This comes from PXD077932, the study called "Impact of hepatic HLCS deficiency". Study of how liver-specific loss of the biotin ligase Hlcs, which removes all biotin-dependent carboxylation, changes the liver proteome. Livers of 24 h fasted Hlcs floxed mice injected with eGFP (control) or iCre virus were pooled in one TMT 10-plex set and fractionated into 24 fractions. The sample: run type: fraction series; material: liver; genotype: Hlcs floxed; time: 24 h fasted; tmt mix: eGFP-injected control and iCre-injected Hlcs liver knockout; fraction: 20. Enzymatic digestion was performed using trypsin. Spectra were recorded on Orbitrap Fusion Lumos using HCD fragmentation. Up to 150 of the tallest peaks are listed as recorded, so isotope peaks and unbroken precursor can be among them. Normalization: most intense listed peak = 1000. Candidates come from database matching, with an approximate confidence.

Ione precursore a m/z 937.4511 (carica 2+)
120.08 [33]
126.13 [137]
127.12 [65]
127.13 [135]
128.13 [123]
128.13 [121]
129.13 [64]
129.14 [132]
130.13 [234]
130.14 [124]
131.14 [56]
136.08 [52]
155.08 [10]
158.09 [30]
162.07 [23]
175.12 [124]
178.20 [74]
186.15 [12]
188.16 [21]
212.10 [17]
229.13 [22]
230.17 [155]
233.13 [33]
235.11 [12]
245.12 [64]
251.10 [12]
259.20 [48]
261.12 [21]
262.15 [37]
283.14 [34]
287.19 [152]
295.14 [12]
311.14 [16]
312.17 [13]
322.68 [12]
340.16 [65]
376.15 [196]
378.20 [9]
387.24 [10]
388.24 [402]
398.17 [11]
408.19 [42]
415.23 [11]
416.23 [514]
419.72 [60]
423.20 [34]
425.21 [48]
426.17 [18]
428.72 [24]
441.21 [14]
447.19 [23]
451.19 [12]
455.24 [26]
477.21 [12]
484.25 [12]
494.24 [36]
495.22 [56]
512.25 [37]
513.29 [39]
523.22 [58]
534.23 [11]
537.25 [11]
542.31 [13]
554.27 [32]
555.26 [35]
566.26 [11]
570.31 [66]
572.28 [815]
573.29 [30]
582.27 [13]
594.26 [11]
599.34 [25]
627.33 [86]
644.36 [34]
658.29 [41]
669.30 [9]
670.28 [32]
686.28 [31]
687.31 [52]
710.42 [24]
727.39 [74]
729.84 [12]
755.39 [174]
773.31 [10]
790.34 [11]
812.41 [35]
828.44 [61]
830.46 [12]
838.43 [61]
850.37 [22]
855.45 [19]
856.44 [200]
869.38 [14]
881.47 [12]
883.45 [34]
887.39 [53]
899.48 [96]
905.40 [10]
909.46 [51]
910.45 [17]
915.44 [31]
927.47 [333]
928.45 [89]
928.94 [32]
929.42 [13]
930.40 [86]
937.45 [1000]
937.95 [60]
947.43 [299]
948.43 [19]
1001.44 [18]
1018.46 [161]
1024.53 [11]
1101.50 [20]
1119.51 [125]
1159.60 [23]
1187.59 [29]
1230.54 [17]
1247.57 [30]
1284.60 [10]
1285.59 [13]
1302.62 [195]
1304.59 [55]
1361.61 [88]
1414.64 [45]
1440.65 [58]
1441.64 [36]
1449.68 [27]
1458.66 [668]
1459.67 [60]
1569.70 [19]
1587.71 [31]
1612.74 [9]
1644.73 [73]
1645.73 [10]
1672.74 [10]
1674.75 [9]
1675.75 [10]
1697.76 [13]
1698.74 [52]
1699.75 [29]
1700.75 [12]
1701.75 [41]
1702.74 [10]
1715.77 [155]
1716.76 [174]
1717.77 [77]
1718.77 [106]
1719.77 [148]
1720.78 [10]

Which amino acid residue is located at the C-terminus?
R = arginine.

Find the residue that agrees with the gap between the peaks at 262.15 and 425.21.
The gap amounts to 163.06; the matching residue is tyrosine (Y) at residue mass 163.06.

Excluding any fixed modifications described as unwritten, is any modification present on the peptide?
Yes: a TMT 6/10/11-plex tag on the N-terminus.

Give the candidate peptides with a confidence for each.
[TMT6plex]-GEPGGQTAPYDFYSR
Match confidence: 99%
Alternatives: -

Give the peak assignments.
175.12 → y1 +R
262.15 → y2 +S
425.21 → y3 +Y
572.28 → y4 +F
687.31 → y5 +D
850.37 → y6 +Y
947.43 → y7 +P
1018.46 → y8 +A
1119.51 → y9 +T
1247.57 → y10 +Q
1304.59 → y11 +G
1361.61 → y12 +G
1458.66 → y13 +P
729.84 → y13^2
1587.71 → y14 +E
287.19 → b1 +[TMT6plex]-G
416.23 → b2 +E
513.29 → b3 +P
570.31 → b4 +G
627.33 → b5 +G
755.39 → b6 +Q
856.44 → b7 +T
927.47 → b8 +A
1024.53 → b9 +P
1187.59 → b10 +Y
1302.62 → b11 +D
1449.68 → b12 +F
1612.74 → b13 +Y
158.09 → y1-17
245.12 → y2-17
408.19 → y3-17
554.27 → y4-18
555.26 → y4-17
669.30 → y5-18
670.28 → y5-17
929.42 → y7-18
930.40 → y7-17
1001.44 → y8-17
1101.50 → y9-18
1230.54 → y10-17
1440.65 → y13-18
1569.70 → y14-18
838.43 → b7-18
909.46 → b8-18
910.45 → b8-17
1284.60 → b11-18
1285.59 → b11-17
259.20 → a1
388.24 → a2
542.31 → a4
599.34 → a5
727.39 → a6
828.44 → a7
899.48 → a8
1159.60 → a10
928.45 → precursor-18^2
937.45 → precursor^2
155.08 → internal PG
212.10 → internal PGG
233.13 → internal PY-28
251.10 → internal YS
261.12 → internal PY
283.14 → internal FY-28
311.14 → internal FY
340.16 → internal PGGQ
376.15 → internal PYD
398.17 → internal FYS
426.17 → internal YDF
441.21 → internal PGGQT
447.19 → internal APYD
512.25 → internal PGGQTA
523.22 → internal PYDF
686.28 → internal PYDFY
773.31 → internal PYDFYS
120.08 → imm. F
136.08 → imm. Y
230.17 → whole tag
126.13 → reporter
127.12 → reporter
127.13 → reporter
128.13 → reporter
128.13 → reporter
129.13 → reporter
129.14 → reporter
130.13 → reporter
130.14 → reporter
131.14 → reporter
573.29 → y4 M+1
937.95 → precursor^2 M+1
948.43 → y7 M+1
1459.67 → y13 M+1

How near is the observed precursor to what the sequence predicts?
The m/z calculates to 937.4495, so the error is +1.7 ppm.

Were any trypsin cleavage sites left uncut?
Zero.

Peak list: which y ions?
y1, y2, y3, y4, y5, y6, y7, y8, y9, y10, y11, y12, y13 and y14.